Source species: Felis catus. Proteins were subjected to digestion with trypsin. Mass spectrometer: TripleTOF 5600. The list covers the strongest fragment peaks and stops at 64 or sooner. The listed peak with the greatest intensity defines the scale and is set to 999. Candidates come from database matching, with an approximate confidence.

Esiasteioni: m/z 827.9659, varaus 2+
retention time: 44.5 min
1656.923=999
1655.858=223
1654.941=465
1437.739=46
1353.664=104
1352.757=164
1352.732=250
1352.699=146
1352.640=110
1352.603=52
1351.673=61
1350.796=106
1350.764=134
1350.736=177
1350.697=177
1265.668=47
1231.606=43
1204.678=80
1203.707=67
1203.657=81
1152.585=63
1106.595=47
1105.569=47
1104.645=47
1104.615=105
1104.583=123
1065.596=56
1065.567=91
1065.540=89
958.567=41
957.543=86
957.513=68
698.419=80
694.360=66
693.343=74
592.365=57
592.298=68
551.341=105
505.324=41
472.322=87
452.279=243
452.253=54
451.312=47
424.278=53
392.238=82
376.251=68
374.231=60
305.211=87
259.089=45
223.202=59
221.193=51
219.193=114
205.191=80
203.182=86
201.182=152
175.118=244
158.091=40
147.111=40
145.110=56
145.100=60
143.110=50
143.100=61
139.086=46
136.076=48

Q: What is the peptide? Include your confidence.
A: [+304.2054]-FVFGTTPEAILR
Estimated confidence: 0.90

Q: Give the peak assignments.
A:
158.091  y1-NH3
175.118  y1
305.211  whole tag
424.278  a1
452.279  b1
472.322  y4
551.341  b2
698.419  b3
957.543  b6
1104.615  y10
1203.657  y11
1654.941  p

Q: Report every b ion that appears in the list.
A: b1, b2, b3 and b6.